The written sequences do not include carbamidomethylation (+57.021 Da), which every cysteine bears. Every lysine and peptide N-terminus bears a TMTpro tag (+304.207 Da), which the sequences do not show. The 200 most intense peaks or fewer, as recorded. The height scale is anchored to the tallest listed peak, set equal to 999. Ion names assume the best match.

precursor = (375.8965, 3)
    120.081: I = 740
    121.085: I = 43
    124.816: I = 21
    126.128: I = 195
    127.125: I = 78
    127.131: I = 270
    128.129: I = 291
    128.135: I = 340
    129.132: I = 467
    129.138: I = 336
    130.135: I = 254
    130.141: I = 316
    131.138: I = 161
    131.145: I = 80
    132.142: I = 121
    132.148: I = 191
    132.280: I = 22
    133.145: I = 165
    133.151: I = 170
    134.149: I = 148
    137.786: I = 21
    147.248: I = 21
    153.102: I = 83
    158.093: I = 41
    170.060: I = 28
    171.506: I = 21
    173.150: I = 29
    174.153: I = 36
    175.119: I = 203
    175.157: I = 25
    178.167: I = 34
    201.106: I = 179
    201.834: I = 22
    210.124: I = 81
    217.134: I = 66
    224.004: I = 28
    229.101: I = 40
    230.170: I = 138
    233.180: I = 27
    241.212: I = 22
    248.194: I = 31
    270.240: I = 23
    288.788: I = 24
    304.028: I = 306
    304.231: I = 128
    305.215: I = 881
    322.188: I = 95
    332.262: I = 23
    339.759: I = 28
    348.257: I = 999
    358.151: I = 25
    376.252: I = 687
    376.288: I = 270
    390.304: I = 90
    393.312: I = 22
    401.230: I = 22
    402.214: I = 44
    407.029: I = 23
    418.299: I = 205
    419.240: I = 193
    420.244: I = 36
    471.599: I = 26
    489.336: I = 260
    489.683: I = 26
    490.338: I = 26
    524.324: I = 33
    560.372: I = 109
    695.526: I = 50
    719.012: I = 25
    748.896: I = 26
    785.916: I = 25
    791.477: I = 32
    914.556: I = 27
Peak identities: 120.081 = F immonium, 121.085 = F immonium isotope, 126.128 = reporter ion, 127.125 = reporter ion, 127.131 = reporter ion, 128.129 = reporter ion, 128.135 = reporter ion, 129.132 = reporter ion, 129.138 = reporter ion, 130.135 = reporter ion, 130.141 = reporter ion, 131.138 = reporter ion, 131.145 = reporter ion, 132.142 = reporter ion, 132.148 = reporter ion, 133.145 = reporter ion, 133.151 = reporter ion, 134.149 = reporter ion, 158.093 = y1-NH3, 175.119 = y1, 210.124 = y3 2+, 305.215 = whole tag, 322.188 = y2, 390.304 = a1, 401.230 = y3-H2O, 402.214 = y3-NH3, 418.299 = b1, 419.240 = y3, 420.244 = y3 isotope, 489.336 = b2, 490.338 = b2 isotope, 560.372 = b3
Call: LAAFPFR, near certain, 99%
Modifications: only the fixed ones | Formula: C49[13C]7H85N11[15N]2O11 | Theoretical neutral mass: 1124.6667 Da | Precursor error: +0.9 ppm | Matched intensity: 64% | Cleavages seen: 6 of 6 | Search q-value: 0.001

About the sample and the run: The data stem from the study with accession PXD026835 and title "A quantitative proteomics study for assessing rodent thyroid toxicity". The sample comes from Rattus norvegicus. Conditions of this sample: strain: Wistar (RjHan:WI), male; material: liver; fraction: 1. The protease here was trypsin. MS/MS on Q Exactive HF, fragmentation by HCD.